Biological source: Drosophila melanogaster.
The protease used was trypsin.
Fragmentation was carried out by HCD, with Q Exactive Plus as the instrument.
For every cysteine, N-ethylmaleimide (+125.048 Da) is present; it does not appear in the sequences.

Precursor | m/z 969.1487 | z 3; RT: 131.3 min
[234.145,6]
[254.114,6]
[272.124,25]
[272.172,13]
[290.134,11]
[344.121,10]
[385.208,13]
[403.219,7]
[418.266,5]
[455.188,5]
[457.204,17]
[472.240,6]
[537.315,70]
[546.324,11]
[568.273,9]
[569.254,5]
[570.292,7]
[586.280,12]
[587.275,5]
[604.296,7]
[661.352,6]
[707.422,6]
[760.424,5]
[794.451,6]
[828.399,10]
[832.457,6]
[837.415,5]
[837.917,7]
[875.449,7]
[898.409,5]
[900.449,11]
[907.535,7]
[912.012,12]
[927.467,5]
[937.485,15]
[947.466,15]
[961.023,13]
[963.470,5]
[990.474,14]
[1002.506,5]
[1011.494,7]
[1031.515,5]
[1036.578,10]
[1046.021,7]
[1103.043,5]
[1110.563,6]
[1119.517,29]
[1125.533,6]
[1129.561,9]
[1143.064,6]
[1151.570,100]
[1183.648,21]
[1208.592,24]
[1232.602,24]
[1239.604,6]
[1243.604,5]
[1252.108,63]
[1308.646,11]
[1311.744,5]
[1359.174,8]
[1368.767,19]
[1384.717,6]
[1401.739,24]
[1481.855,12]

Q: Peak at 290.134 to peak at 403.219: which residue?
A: The residue mass of leucine or isoleucine (L/I) is 113.084, which matches the gap of 113.085.

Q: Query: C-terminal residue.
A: The residue is lysine (K).

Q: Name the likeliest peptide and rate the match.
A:
  TSTISNPNSARPSFNVIEDDVDQALSK [confident, 99%]

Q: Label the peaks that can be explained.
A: 234.145 = y2; 272.124 = b3-H2O; 290.134 = b3; 385.208 = b4-H2O; 403.219 = b4; 418.266 = y4; 472.240 = b5-H2O; 546.324 = y5; 586.280 = b6-H2O; 604.296 = b6; 661.352 = y6; 760.424 = y7; 837.415 = b16^2; 837.917 = b16^2 M+1; 875.449 = y8; 963.470 = p-NH3^3; 990.474 = y9; 1002.506 = y18^2; 1046.021 = y19^2; 1103.043 = y20^2; 1119.517 = y10; 1129.561 = b11; 1143.064 = y21-NH3^2; 1151.570 = y21^2; 1208.592 = y22^2; 1232.602 = y11; 1243.604 = y23-NH3^2; 1252.108 = y23^2; 1308.646 = y24^2; 1359.174 = y25^2

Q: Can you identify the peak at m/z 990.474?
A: The m/z 990.474 peak is y9, meaning the last 9 residues (DDVDQALSK), charge 1+.